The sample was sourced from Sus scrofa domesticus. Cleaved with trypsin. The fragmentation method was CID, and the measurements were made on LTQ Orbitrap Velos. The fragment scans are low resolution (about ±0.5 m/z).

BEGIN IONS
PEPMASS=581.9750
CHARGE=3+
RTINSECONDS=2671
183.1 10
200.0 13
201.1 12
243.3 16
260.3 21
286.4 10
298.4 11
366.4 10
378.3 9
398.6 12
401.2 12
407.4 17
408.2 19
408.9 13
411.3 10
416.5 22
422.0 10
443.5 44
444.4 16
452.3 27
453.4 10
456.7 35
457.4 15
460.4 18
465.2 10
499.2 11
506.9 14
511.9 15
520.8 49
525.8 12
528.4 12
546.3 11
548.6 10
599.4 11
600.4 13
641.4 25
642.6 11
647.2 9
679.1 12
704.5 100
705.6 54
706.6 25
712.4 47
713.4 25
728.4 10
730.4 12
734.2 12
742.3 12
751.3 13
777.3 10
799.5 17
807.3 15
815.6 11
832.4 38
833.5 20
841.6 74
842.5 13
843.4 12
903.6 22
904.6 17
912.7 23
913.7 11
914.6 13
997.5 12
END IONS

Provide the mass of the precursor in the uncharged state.
(m/z − 1.00728) × 3 = 1742.903 Da.

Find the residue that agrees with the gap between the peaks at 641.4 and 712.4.
Measured gap 71.0 versus residue mass 71.0: a match to alanine (A).

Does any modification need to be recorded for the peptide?
None to report.

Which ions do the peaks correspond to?
260.3,y2 +LK
460.4,y4 +SI
704.5,y6 +ED
832.4,y7 +Q
903.6,y8 +A
452.3,y8++
243.3,b2 +IE
528.4,b4 +RE
641.4,b5 +L
712.4,b6 +A
841.6,b7 +E
912.7,b8 +A
456.7,b8++
520.8,b9++ +Q
799.5,b14++
443.5,y8-H2O++ or y4-NH3
642.6,b5 M+1
705.6,y6 M+1
713.4,b6 M+1
833.5,y7 M+1
842.5,b7 M+1
913.7,b8 M+1

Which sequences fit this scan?
IERELAEAQEDSILK
Conf.: high

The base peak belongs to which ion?
mz=704.5; ion=y6; description=the last 6 residues (EDSILK), charge 1+

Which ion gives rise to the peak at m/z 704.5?
The peak at m/z 704.5 is assigned to y6, which represents the last 6 residues (EDSILK), charge 1+.

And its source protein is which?
ATP synthase F(0) complex subunit e, mitochondrial (ATP5ME, Q9MYT8), residues 57 to 71.

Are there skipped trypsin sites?
1, after R3.